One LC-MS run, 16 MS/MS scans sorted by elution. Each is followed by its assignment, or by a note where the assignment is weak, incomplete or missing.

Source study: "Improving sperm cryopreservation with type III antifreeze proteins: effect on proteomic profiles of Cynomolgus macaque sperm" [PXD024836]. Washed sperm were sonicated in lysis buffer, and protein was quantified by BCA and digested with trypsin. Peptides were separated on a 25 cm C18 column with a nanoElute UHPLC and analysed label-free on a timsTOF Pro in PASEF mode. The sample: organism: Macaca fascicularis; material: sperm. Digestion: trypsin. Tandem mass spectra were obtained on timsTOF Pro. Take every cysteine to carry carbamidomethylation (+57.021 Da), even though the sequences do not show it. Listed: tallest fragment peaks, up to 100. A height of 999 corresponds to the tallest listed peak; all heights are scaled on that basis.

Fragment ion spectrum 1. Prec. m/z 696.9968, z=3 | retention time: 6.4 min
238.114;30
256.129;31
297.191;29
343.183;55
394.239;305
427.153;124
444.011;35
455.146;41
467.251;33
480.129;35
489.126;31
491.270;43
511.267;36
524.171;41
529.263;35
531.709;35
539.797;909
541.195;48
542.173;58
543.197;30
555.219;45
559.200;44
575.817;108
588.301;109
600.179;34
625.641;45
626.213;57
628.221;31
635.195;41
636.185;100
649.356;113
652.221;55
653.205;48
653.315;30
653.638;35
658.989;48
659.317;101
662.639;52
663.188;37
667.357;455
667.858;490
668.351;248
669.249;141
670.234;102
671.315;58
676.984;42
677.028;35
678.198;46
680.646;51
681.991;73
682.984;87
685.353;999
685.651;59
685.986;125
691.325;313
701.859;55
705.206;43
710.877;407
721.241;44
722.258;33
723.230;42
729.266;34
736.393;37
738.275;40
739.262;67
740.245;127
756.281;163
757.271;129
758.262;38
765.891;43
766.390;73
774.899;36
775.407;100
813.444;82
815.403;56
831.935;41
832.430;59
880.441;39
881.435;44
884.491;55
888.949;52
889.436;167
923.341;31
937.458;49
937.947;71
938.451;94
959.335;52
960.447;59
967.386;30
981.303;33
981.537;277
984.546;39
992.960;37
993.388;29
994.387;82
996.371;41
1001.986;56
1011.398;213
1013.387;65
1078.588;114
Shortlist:
1. NTN[Ammonia-loss]NNQSPSAPPAKPPSTQR (about even)
2. NTNN[Ammonia-loss]NQSPSAPPAKPPSTQR (less likely)
3. N[Ammonia-loss]TNNNQSPSAPPAKPPSTQR (less likely)
The site of the modification is ambiguous.
Peak annotations, assuming the first:
- 238.114: internal PSA-H2O
- 256.129: internal PSA
- 297.191: internal PAK
- 343.183: y6++
- 394.239: internal PPAK
- 427.153: b4
- 491.270: y9++
- 524.171: b5-NH3
- 539.797: y10++
- 541.195: b5
- 588.301: y5
- 652.221: b6-NH3
- 658.989: y19+++
- 659.317: y19+++ isotope
- 667.357: y13++
- 667.858: y13++ isotope
- 669.249: b6
- 685.353: y6
- 691.325: parent-NH3+++
- 701.859: y14-H2O++
- 710.877: y14++
- 738.275: b7-H2O
- 739.262: b7-NH3
- 756.281: b7
- 765.891: y15-H2O++
- 766.390: y15-NH3++
- 774.899: y15++
- 813.444: y7
- 831.935: y16++
- 832.430: y16++ isotope
- 880.441: y17-NH3++
- 884.491: y8
- 888.949: y17++
- 923.341: b9-NH3
- 937.458: y18++
- 981.537: y9
- 993.388: b10-H2O
- 994.387: b10-NH3
- 1011.398: b10
- 1078.588: y10

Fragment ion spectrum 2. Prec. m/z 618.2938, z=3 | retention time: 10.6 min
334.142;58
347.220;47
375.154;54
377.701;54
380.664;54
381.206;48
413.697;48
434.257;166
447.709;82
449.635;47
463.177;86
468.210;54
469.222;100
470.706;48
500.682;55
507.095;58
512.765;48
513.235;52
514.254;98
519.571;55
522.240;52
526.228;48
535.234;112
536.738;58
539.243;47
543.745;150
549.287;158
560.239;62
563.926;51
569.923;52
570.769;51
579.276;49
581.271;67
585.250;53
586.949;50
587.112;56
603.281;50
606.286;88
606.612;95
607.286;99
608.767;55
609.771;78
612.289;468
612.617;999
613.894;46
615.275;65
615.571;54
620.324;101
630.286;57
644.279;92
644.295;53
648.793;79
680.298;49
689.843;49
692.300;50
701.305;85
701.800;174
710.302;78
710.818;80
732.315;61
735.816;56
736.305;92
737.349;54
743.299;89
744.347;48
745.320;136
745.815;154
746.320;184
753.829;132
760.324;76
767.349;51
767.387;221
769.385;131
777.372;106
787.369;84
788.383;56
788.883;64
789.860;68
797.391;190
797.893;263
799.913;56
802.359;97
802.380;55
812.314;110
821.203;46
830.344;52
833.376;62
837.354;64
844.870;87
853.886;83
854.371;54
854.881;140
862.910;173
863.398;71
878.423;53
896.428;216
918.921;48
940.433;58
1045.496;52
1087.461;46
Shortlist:
1. QMSQRES[Dehydrated]KEFADSISK (about even)
2. QMSQRE[Dehydrated]SKEFADSISK (less likely)
3. QMS[Dehydrated]QRESKEFADSISK (less likely)
The site of the modification is ambiguous.
Peak annotations, assuming the first:
- 434.257: y4
- 463.177: internal EFAD
- 512.765: y9++
- 535.234: b9-NH3++
- 543.745: b9++
- 549.287: y5
- 603.281: y11-NH3++
- 608.767: b10-NH3++
- 612.289: parent-H2O+++
- 612.617: parent-NH3+++
- 620.324: y6
- 689.843: y12++
- 701.305: b12-H2O++
- 701.800: b12-NH3++
- 745.320: b13-NH3++
- 753.829: b13++
- 767.387: y7
- 788.383: y14-H2O++
- 788.883: y14-NH3++
- 797.391: y14++
- 797.893: y14++ isotope
- 853.886: b15++
- 862.910: y15++
- 878.423: y8-H2O
- 896.428: y8

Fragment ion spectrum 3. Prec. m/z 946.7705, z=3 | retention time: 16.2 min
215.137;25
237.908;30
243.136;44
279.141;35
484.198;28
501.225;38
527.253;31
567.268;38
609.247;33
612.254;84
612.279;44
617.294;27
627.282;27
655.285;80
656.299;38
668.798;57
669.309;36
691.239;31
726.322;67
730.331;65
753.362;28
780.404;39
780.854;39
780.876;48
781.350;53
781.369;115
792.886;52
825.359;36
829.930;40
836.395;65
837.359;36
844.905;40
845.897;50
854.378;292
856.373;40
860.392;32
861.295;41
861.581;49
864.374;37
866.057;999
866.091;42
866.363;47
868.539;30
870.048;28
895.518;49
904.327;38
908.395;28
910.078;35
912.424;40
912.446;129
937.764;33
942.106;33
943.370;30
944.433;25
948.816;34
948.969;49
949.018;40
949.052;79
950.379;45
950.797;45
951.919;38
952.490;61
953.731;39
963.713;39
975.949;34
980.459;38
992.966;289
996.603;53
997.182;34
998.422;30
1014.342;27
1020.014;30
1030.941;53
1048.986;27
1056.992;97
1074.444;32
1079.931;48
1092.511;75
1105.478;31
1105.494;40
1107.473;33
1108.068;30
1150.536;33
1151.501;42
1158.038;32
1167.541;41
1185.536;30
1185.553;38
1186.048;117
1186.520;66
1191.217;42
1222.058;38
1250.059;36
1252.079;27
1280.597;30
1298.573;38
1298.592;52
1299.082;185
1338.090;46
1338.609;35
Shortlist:
1. LEPEGEAQPQAQPETKPEGT[Dehydrated]AM[Oxidation]QMSR (less likely)
2. LEPEGEAQPQAQPETKPEGT[Dehydrated]AMQM[Oxidation]SR (less likely)
3. LEPEGEAQPQAQPETKPEGTAM[Oxidation]QMS[Dehydrated]R (less likely)
The site of the modification is ambiguous.
Peak annotations, assuming the first:
- 215.137: a2
- 243.136: b2
- 617.294: y11++
- 655.285: b6
- 726.322: b7
- 780.854: y14++
- 781.350: y14++ isotope
- 836.395: b8-H2O
- 837.359: b8-NH3
- 844.905: y15++
- 854.378: b8
- 866.057: y24+++
- 944.433: y17++
- 980.459: b18++
- 992.966: y18++
- 1056.992: y19++
- 1092.511: y20++
- 1105.478: y10
- 1150.536: b11
- 1185.536: y22++
- 1250.059: y23++
- 1298.592: y24++

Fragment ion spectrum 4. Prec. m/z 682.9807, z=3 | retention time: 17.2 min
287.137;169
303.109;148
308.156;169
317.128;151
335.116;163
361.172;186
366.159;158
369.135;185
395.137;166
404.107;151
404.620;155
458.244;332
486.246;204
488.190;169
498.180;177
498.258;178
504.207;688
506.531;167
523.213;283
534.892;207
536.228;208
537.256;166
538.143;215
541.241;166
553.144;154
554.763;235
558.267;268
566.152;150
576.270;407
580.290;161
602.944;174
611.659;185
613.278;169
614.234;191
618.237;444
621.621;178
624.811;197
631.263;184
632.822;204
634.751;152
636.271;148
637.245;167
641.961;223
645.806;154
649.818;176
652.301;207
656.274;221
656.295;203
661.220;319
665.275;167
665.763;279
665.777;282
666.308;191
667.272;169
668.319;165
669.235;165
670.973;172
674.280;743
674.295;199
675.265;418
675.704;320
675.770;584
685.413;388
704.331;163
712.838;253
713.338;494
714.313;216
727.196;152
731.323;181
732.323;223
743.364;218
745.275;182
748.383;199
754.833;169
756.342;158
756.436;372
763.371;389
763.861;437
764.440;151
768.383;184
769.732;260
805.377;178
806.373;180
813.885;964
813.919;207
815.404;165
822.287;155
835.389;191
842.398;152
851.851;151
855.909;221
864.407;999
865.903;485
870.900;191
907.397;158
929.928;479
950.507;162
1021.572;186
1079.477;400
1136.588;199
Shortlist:
1. STMTTTCQDAGHAVKPWR (almost certain)
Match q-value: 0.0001
Specificity: one end was not made by the enzyme
Peak annotations:
- 458.244: y3
- 504.207: b5-H2O
- 632.822: y11++
- 637.245: b12-H2O++
- 685.413: y5
- 704.331: y12-NH3++
- 712.838: y12++
- 754.833: y13-NH3++
- 756.436: y6
- 763.371: y13++
- 805.377: y14-NH3++
- 813.885: y14++
- 855.909: y15-NH3++
- 864.407: y15++
- 929.928: y16++
- 950.507: y8
- 1021.572: y9
- 1136.588: y10

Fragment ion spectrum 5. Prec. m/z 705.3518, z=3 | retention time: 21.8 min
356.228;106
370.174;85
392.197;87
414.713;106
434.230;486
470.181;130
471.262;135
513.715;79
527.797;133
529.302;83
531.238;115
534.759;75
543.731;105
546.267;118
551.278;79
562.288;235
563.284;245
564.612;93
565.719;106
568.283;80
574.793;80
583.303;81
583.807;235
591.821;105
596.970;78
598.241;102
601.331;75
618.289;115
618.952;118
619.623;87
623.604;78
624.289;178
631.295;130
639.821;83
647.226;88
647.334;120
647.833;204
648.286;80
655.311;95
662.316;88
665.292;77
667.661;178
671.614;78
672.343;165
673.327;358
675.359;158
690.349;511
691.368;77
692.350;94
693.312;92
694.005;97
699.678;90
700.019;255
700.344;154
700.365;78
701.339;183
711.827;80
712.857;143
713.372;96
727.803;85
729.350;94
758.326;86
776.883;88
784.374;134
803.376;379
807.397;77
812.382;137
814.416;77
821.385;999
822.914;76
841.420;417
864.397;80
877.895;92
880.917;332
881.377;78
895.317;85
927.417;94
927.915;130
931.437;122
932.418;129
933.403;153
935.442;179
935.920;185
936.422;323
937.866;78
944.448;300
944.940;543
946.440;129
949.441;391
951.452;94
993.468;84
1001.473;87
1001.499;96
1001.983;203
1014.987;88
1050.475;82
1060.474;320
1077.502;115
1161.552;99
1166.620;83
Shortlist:
1. LLQDKDQLT[Dehydrated]QQMQQGTTR (highly likely)
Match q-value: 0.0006
Peak annotations:
- 434.230: y4
- 562.288: y5
- 574.793: b10-NH3++
- 583.303: b10++
- 647.334: b11++
- 667.661: y17+++
- 672.343: y6-H2O
- 673.327: y6-NH3
- 690.349: y6
- 699.678: parent-NH3+++
- 701.339: y12++
- 712.857: b12++
- 713.372: b6
- 776.883: b13++
- 803.376: y7-H2O
- 821.385: y7
- 822.914: y14++
- 841.420: b7
- 931.437: y8-H2O
- 932.418: y8-NH3
- 935.442: y16-H2O++
- 935.920: y16-NH3++
- 936.422: y16-NH3++ isotope
- 944.448: y16++
- 949.441: y8
- 1060.474: y9-NH3
- 1077.502: y9

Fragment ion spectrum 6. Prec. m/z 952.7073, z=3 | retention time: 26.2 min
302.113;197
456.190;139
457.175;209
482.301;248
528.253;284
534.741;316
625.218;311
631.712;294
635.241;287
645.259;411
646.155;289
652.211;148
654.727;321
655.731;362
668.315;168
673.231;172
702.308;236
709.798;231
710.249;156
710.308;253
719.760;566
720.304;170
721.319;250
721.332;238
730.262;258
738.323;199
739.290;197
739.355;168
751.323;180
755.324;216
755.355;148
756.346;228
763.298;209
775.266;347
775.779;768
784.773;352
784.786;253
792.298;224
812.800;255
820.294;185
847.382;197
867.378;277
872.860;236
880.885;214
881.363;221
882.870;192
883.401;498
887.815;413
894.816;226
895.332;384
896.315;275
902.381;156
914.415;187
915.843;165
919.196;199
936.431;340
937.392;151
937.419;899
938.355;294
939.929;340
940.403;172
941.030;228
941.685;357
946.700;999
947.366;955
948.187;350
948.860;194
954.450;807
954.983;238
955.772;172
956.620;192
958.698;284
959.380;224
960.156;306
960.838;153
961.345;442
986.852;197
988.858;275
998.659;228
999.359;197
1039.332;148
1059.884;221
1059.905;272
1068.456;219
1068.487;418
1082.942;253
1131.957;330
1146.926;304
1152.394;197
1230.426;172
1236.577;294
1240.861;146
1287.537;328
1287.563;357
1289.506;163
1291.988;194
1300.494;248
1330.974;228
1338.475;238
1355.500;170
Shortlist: unassigned

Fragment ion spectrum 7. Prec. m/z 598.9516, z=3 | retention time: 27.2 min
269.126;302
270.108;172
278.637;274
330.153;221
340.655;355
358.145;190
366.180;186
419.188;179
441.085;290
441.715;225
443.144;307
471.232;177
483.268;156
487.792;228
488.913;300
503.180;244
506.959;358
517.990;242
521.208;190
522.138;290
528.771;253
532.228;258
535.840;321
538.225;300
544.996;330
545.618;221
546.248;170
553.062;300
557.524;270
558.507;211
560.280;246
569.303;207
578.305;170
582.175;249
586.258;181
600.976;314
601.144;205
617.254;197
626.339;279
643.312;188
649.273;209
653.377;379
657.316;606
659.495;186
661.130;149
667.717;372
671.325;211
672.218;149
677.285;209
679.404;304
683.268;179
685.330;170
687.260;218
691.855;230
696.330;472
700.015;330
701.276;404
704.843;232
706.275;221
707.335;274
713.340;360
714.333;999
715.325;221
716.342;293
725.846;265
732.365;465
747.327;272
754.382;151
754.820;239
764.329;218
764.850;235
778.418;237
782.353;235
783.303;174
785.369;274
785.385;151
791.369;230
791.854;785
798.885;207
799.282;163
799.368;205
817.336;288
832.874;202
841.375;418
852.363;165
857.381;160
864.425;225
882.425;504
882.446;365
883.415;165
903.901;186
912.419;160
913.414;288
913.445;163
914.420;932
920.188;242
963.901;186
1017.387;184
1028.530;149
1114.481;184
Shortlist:
1. IVYGHLDDPAGQ[Ammonia-loss]EIER (less likely)
Peak annotations:
- 441.715: y8++
- 657.316: y5
- 696.330: y6-H2O
- 714.333: y6
- 785.385: y7
- 791.854: y14++
- 832.874: y15-NH3++
- 841.375: y15++
- 864.425: y8-H2O
- 882.425: y8
- 913.445: b8

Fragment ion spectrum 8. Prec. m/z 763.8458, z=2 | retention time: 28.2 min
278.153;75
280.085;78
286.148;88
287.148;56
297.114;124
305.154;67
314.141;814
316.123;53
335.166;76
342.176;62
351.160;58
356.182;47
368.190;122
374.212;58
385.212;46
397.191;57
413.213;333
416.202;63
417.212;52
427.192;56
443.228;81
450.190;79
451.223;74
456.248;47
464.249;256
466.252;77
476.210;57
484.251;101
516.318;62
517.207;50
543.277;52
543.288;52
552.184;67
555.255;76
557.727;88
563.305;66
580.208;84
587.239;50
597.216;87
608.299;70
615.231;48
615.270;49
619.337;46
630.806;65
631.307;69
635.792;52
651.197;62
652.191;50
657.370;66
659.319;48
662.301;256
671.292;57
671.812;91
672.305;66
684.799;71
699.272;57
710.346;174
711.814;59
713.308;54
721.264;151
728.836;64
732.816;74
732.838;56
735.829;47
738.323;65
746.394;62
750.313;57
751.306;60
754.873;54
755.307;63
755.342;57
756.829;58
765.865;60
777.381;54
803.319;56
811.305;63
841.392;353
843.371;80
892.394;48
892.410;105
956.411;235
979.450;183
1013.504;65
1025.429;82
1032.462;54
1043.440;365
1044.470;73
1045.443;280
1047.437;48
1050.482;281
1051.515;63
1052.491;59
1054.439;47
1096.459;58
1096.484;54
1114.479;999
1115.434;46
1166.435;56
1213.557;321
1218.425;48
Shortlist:
1. ANQVASDMM[Oxidation]VSVMK (highly likely)
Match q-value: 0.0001
Specificity: one end was not made by the enzyme
Peak annotations:
- 278.153: y2
- 286.148: a3
- 297.114: b3-NH3
- 314.141: b3
- 342.176: internal NQV
- 413.213: b4
- 417.212: internal VSVM
- 464.249: y4
- 484.251: b5
- 662.301: y12-H2O++
- 710.346: y6
- 755.342: parent-NH3++
- 841.392: y7
- 956.411: y8
- 979.450: y9-CH4SO
- 1025.429: y9-H2O
- 1043.440: y9
- 1045.443: b10-H2O
- 1050.482: y10-CH4SO
- 1096.484: y10-H2O
- 1114.479: y10
- 1213.557: y11

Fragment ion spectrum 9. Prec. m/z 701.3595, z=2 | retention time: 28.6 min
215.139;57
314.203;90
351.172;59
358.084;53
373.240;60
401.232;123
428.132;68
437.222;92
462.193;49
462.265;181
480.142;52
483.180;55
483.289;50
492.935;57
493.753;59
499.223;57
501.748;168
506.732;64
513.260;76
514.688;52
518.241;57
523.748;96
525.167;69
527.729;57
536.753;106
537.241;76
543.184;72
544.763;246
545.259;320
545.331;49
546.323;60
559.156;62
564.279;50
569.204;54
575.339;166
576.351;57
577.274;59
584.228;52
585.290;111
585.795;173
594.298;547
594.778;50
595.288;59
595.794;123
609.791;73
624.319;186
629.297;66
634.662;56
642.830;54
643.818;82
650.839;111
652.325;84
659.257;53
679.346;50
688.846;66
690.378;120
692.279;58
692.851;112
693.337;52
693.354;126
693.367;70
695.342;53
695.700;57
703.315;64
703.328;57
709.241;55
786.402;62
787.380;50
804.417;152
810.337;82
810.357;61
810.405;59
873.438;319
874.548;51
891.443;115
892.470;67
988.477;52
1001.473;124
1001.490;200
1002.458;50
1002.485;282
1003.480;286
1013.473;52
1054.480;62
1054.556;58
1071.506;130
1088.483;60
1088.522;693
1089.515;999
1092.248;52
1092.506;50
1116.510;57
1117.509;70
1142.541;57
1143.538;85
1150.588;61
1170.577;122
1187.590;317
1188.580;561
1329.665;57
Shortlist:
1. TLVSQS[Dehydrated]NDLSSLR (highly likely)
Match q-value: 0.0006
Peak annotations:
- 215.139: b2
- 314.203: b3
- 373.240: a4
- 401.232: b4
- 437.222: y8++
- 462.265: y4
- 544.763: y10++
- 575.339: y5
- 585.290: y11-H2O++
- 585.795: y11-NH3++
- 594.298: y11++
- 650.839: y12++
- 690.378: y6
- 692.851: parent-NH3++
- 693.354: parent-NH3++ isotope
- 695.342: b7-NH3
- 786.402: y7-H2O
- 787.380: y7-NH3
- 804.417: y7
- 810.357: b8-NH3
- 873.438: y8
- 1001.490: y9
- 1071.506: y10-NH3
- 1088.522: y10
- 1170.577: y11-NH3
- 1187.590: y11

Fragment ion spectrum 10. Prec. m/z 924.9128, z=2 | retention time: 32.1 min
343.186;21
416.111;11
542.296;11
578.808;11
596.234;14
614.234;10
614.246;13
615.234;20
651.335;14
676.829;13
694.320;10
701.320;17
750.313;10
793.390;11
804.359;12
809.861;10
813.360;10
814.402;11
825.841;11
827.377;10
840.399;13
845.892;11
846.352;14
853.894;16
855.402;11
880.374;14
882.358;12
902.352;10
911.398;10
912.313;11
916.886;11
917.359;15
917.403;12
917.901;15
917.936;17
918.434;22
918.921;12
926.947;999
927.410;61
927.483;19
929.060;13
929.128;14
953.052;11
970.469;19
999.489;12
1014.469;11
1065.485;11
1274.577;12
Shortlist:
1. EAYMGN[Deamidated]VLQGGEGQAPAR (about even)
Peak annotations:
- 542.296: y5
- 970.469: y10

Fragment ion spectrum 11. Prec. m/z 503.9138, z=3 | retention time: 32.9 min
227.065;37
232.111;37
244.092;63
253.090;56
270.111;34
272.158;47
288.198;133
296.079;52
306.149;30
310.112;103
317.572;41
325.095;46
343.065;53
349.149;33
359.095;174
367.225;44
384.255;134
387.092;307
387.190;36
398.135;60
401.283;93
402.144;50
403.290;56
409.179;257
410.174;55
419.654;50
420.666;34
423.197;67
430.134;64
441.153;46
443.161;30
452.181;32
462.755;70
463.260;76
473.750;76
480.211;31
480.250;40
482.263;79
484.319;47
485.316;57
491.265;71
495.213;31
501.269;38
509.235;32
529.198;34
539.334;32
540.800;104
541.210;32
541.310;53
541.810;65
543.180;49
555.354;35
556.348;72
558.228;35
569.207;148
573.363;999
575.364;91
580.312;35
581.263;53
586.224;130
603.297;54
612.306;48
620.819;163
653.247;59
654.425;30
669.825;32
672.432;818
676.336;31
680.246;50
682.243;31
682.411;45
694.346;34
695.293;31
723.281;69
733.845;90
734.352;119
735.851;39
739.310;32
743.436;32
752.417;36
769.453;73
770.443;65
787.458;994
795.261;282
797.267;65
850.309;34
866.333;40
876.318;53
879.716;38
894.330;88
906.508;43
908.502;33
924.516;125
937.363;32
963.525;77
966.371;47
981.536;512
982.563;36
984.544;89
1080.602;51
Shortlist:
1. AT[Dehydrated]DCVGHDVATLLR (about even)
2. ATD[Dehydrated]CVGHDVATLLR (less likely)
The site of the modification is ambiguous.
Peak annotations, assuming the first:
- 253.090: internal HD
- 272.158: internal VAT
- 288.198: y2
- 310.112: internal GHD
- 359.095: internal T[Dehydrated]DC
- 384.255: y3-NH3
- 401.283: y3
- 409.179: internal VGHD
- 419.654: b8++
- 423.197: internal HDVA
- 430.134: b4
- 462.755: y8++
- 463.260: y8++ isotope
- 482.263: y9-H2O++
- 484.319: y4-H2O
- 491.265: y9++
- 529.198: b5
- 540.800: y10++
- 555.354: y5-H2O
- 558.228: a6
- 573.363: y5
- 586.224: b6
- 612.306: y11-NH3++
- 620.819: y11++
- 654.425: y6-H2O
- 669.825: y12-NH3++
- 672.432: y6
- 723.281: b7
- 769.453: y7-H2O
- 770.443: y7-NH3
- 787.458: y7
- 906.508: y8-H2O
- 924.516: y8
- 937.363: b9
- 963.525: y9-H2O
- 981.536: y9
- 1080.602: y10

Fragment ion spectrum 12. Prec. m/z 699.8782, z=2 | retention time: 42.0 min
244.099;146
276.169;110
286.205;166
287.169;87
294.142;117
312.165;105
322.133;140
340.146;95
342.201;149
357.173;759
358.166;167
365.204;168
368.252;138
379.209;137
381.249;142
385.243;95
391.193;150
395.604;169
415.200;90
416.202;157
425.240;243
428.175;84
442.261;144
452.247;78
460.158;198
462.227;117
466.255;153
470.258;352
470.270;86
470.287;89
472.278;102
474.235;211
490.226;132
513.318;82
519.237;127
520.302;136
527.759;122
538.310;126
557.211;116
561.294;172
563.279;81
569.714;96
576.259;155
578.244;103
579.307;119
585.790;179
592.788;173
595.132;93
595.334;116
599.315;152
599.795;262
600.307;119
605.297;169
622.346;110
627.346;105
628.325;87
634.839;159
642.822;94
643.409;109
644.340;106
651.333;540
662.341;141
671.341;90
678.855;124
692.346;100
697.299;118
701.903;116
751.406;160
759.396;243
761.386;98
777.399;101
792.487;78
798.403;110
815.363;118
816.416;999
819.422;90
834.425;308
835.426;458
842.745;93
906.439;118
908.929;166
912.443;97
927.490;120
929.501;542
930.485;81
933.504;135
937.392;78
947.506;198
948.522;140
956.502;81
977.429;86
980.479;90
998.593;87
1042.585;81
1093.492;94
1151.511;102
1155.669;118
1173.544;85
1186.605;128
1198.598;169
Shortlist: no reliable match

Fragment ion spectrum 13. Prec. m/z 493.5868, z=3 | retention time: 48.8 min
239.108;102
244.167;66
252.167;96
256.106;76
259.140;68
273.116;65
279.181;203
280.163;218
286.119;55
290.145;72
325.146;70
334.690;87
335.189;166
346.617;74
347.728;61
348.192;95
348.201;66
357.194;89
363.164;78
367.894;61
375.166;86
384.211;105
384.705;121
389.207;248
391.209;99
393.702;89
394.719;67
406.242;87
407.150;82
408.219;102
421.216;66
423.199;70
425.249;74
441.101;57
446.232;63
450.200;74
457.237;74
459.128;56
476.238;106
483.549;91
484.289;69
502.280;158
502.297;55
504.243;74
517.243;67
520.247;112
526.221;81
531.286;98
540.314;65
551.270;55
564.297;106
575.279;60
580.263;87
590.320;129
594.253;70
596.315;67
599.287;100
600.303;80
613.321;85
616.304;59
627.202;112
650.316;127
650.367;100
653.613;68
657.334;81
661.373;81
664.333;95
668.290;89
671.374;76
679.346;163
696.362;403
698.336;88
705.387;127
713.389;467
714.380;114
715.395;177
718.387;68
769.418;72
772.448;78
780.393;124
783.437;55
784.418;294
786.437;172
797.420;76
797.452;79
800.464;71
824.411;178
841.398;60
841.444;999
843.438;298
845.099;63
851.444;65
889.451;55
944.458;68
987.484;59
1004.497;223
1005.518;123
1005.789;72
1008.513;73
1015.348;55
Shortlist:
1. FVDLYGAQT[Dehydrated]IVDR (highly likely)
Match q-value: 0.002
Peak annotations:
- 273.116: y2-NH3
- 290.145: y2
- 348.192: y6-H2O++
- 357.194: y6++
- 384.211: y7-NH3++
- 389.207: y3
- 421.216: y8++
- 457.237: b4-H2O
- 484.289: y4-H2O
- 502.297: y4
- 657.334: y12-H2O++
- 696.362: y6-NH3
- 713.389: y6
- 784.418: y7
- 824.411: y8-NH3
- 841.444: y8
- 987.484: y9-NH3
- 1004.497: y9

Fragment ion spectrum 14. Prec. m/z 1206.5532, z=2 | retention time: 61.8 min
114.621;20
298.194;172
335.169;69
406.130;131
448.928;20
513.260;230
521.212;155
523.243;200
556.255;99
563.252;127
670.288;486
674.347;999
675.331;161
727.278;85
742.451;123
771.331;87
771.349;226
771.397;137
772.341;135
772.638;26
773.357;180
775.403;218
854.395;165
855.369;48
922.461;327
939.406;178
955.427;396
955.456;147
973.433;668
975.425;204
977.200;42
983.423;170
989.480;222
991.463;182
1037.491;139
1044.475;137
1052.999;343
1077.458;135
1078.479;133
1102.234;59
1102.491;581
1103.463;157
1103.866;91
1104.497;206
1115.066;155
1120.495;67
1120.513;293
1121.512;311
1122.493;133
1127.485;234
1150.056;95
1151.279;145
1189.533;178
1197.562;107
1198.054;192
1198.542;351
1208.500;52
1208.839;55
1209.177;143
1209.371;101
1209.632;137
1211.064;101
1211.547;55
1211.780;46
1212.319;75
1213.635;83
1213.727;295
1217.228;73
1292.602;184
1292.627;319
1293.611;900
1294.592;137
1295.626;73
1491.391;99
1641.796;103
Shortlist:
1. NPISEETTTFPTGDFTPEIGMK (highly likely)
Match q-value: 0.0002
Specificity: one end was not made by the enzyme
Peak annotations:
- 335.169: y3
- 523.243: b5-H2O
- 556.255: internal PISEE
- 674.347: y6
- 771.349: b7
- 775.403: y7
- 854.395: b8-H2O
- 855.369: b8-NH3
- 922.461: y8
- 955.427: b9-H2O
- 973.433: b9
- 1037.491: y9
- 1044.475: y19++
- 1102.491: b10-H2O
- 1120.513: b10
- 1121.512: b10 isotope
- 1197.562: parent-H2O++
- 1198.054: parent-NH3++
- 1292.627: y12
- 1641.796: y15

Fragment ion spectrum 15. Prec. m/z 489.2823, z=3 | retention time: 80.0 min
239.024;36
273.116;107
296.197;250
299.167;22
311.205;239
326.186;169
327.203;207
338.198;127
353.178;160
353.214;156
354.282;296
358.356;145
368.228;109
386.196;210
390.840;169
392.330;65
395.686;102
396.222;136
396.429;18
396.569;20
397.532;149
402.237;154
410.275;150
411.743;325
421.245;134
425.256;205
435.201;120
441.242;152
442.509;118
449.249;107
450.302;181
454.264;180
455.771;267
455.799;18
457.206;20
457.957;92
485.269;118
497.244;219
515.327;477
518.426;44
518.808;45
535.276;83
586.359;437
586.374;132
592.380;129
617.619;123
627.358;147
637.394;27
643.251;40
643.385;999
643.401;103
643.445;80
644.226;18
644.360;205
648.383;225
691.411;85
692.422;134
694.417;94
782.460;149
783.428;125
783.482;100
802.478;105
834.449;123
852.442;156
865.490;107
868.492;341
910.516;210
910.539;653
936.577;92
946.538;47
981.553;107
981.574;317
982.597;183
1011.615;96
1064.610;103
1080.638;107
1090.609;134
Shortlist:
1. SANLVAAT[Dehydrated]LGAILNR (highly likely)
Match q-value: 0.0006
Peak annotations:
- 273.116: b3
- 299.167: internal ANL
- 386.196: b4
- 402.237: y3
- 411.743: y8-NH3++
- 455.771: y9++
- 485.269: b5
- 515.327: y4
- 586.374: y5
- 627.358: b7
- 643.385: y6
- 910.539: y9
- 981.574: y10
- 1064.610: b12
- 1080.638: y11

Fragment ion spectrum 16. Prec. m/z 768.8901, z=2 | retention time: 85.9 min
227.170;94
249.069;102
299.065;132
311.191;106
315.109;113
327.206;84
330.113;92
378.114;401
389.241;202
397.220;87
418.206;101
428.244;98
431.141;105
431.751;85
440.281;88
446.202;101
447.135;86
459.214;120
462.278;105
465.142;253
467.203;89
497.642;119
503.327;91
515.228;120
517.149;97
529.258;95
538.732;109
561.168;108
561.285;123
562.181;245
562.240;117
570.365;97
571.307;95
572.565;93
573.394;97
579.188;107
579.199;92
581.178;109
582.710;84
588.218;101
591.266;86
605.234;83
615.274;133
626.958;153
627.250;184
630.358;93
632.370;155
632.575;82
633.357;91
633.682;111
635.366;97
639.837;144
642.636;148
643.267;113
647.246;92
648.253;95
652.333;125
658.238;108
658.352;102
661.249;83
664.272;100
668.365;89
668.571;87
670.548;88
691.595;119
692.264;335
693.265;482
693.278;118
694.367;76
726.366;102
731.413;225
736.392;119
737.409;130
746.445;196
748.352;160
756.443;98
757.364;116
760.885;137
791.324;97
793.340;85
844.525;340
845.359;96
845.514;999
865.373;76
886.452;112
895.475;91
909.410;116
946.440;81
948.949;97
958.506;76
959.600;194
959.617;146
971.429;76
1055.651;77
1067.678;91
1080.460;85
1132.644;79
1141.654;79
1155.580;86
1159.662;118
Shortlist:
1. MDMSNIVLMLIQ[Deamidated]K (highly likely)
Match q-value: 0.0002
Peak annotations:
- 378.114: b3
- 389.241: y3
- 446.202: internal MSNI
- 447.135: b4-H2O
- 465.142: b4
- 579.188: b5
- 633.357: y5
- 664.272: a6
- 692.264: b6
- 694.367: y12-H2O++
- 746.445: y6
- 845.514: y7
- 1141.654: y10-H2O
- 1159.662: y10